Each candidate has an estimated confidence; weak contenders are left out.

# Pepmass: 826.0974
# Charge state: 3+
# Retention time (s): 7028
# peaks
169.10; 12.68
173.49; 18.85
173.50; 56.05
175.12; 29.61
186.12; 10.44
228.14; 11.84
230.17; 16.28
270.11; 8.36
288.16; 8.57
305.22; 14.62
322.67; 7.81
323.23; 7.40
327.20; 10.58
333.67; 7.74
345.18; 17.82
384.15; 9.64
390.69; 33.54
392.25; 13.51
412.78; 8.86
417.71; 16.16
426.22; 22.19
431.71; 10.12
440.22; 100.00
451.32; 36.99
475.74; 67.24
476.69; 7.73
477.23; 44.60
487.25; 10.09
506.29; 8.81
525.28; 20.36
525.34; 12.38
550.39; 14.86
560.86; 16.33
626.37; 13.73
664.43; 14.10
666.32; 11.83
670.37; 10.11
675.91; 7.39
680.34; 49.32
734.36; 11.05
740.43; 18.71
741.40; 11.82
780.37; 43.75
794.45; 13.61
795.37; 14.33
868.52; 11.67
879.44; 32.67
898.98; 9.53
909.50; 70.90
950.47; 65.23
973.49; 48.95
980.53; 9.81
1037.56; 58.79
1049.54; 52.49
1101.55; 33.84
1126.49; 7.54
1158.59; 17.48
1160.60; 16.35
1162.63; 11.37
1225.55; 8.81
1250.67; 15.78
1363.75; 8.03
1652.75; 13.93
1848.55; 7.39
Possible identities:
1) (tmtpro)-SNC(cam)NVAVINVGAPAAGM(ox)NAAVR (0.99)
Elemental formula: C96[13C]7H175N31[15N]2O33S2
Theoretical neutral mass: 2475.2647 Da
Error: +2.3 ppm
Matched intensity: 42%
From protein: ATP-dependent 6-phosphofructokinase, platelet type (Pfkp, Q9WUA3)
Location: 408-429
Protein's organism: Mus musculus
Neutral mass: 2475.270 Da
Residues the ladder does not order: N9-V10, G11-A12, P13-A15, G16-V21
Identified fragments:
175.12  y1
228.14  VGA internal
305.22  tag ion
327.20  VIN internal
392.25  b1
487.25  y10++
506.29  b2
666.32  b3
670.37  y7-CH4SO
734.36  y7
741.40  y8-CH4SO
780.37  b4
879.44  b5
909.50  y10-CH4SO
950.47  b6
973.49  y10
980.53  y11-CH4SO
1037.56  y12-CH4SO
1049.54  b7
1101.55  y12
1162.63  b8
1250.67  y14-CH4SO
1363.75  y15-CH4SO

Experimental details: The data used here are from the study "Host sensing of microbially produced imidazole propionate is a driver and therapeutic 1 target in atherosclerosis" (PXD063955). Organism of origin: Mus musculus. The proteins had been digested by trypsin. Data were collected with HCD fragmentation on Orbitrap Fusion.